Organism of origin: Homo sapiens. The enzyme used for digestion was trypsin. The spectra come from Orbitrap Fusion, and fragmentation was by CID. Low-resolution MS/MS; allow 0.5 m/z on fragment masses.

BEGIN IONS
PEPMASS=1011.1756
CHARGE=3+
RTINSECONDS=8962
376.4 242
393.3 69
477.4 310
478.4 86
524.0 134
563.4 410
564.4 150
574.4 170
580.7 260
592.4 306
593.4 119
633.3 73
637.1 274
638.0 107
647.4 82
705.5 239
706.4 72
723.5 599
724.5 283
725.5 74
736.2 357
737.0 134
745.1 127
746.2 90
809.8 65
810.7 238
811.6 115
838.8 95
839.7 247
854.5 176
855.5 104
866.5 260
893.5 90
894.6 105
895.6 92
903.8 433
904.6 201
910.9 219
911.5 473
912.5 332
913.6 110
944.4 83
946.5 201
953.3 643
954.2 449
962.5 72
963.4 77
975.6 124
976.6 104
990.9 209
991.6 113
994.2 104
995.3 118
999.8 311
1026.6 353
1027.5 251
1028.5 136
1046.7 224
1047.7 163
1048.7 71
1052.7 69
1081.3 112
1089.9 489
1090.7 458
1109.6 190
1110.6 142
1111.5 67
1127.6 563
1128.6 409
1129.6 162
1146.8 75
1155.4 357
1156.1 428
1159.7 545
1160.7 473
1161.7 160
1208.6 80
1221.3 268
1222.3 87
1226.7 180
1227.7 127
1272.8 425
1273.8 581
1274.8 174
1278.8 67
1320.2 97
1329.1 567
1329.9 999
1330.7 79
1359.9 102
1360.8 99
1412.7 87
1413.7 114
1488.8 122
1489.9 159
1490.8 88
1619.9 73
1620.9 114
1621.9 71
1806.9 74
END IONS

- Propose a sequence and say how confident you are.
  [+229.1629]-YGLPDSLAILSEMGEVTDGMMDTK[+229.1629]
Certainty: 0.99

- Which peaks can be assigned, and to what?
  y1 376.4, y2 477.4, y3 592.4, y4 723.5, y5 854.5, y6 911.5, y7 1026.6, y8 1127.6, y9 1226.7, y11 1412.7, y23++ 1320.2, b1 393.3, b3 563.4, b7 975.6, b8 1046.7, b8++ 524.0, b9 1159.7, b10 1272.8, b11 1359.9, b12 1488.8, b12++ 745.1, b13 1619.9, b13++ 810.7, b15++ 903.8, b16++ 953.3, b19++ 1089.9, b20++ 1155.4, b23++ 1329.1, y3-H2O 574.4, y4-H2O 705.5, y6-H2O 893.5, y8-H2O 1109.6, y9-H2O 1208.6, b12-H2O++ 736.2, y2 isotope 478.4, b3 isotope 564.4, y3 isotope 593.4, y4 isotope 724.5, y5 isotope 855.5, y6 isotope 912.5, y7 isotope 1027.5, b8 isotope 1047.7, y8-H2O isotope 1110.6, y8 isotope 1128.6, b9 isotope 1160.7, y9 isotope 1227.7, b11 isotope 1360.8

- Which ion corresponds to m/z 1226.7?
  At m/z 1226.7: y9, corresponding to the last 9 residues (VTDGMMDTK), charge 1+.